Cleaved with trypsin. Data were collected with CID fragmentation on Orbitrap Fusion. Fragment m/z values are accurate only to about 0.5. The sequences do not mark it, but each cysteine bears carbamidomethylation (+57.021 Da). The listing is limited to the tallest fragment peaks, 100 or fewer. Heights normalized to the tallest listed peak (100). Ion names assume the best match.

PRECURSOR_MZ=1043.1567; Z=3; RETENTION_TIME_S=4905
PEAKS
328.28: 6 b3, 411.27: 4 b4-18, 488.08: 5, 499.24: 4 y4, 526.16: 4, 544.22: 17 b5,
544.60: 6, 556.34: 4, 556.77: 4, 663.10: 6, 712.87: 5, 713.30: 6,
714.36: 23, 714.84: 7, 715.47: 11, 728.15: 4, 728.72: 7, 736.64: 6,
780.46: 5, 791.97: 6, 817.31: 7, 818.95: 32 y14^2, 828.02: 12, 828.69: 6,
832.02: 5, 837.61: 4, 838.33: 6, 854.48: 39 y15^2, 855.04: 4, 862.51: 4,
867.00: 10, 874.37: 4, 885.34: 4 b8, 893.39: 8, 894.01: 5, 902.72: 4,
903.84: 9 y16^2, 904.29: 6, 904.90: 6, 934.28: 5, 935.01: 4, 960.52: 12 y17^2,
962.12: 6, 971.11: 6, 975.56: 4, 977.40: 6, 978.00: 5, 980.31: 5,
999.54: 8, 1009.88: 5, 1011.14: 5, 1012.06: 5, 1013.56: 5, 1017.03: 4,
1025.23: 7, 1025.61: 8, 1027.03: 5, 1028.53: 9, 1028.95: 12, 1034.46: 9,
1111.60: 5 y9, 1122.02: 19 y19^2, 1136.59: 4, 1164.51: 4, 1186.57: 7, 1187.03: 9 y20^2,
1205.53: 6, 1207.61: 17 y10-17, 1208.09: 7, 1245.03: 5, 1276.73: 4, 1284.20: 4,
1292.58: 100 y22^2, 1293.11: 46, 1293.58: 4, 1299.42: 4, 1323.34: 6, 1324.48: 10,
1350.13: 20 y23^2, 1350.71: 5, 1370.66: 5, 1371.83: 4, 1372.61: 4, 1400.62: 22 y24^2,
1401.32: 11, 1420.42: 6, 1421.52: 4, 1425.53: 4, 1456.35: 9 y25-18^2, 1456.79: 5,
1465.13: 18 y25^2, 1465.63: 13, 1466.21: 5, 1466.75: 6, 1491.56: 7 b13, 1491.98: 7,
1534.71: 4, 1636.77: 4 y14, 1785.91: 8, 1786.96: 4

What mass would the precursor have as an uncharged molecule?
Neutral mass = 3 × (m/z − 1.00728) = 3126.448 Da.

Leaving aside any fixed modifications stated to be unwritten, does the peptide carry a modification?
No modifications to list.

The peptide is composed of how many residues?
A total of 27 residues.

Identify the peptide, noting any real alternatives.
- VVETDPDEYCIVAPDTVIHCEGEPVKR	0.99